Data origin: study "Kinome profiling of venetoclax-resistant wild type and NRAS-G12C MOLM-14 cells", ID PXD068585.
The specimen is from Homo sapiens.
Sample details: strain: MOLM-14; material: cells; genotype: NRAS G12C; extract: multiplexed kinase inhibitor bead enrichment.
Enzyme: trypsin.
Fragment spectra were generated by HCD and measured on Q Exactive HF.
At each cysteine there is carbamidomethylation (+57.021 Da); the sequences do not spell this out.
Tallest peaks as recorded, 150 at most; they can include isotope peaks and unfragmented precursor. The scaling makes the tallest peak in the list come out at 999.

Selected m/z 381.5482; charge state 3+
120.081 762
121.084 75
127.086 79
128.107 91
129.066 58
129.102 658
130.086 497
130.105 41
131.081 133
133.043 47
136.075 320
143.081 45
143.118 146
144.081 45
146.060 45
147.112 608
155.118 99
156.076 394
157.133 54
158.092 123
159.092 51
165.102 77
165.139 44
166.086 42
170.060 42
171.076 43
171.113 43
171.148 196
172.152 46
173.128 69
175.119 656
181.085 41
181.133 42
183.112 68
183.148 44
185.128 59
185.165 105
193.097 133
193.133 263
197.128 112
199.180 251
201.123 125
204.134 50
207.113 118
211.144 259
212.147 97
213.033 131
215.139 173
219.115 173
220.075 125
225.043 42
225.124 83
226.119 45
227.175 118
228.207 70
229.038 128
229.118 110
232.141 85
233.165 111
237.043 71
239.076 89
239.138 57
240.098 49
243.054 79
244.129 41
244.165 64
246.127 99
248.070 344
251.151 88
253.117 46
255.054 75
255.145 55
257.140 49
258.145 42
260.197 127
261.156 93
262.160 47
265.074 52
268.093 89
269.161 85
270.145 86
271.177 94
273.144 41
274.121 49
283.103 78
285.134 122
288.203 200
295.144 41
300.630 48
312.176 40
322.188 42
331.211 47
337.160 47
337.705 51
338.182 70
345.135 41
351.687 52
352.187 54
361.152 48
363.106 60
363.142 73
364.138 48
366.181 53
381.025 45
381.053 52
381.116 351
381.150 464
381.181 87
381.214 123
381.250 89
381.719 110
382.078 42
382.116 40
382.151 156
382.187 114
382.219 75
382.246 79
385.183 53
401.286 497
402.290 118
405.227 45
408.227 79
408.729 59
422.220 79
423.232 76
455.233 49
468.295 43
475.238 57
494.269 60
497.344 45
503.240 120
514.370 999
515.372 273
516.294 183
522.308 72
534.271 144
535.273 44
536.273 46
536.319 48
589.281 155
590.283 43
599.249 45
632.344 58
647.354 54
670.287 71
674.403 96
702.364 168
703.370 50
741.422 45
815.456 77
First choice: VVELINHYR
Confidence: fairly high
PTMs: none; Molecular formula: C52H83N15O14; Source protein: Phosphatidylinositol 3-kinase regulatory subunit alpha (PIK3R1, P27986); Organism: Homo sapiens; Termini: one end was not made by the enzyme; Order taken from the database: V1-E3
Marked peaks:
| m/z | ion |
|---|---|
| 136.08 | immonium Y |
| 158.09 | y1-NH3 |
| 171.15 | a2 |
| 172.15 | a2 M+1 |
| 175.12 | y1 |
| 181.13 | b2-H2O |
| 295.14 | y4²⁺ |
| 338.18 | y2 |
| 351.69 | y5²⁺ |
| 408.23 | y6²⁺ |
| 408.73 | y6²⁺ M+1 |
| 475.24 | y3 |
| 589.28 | y4 |
| 590.28 | y4 M+1 |
| 702.36 | y5 |
| 703.37 | y5 M+1 |
| 815.46 | y6 |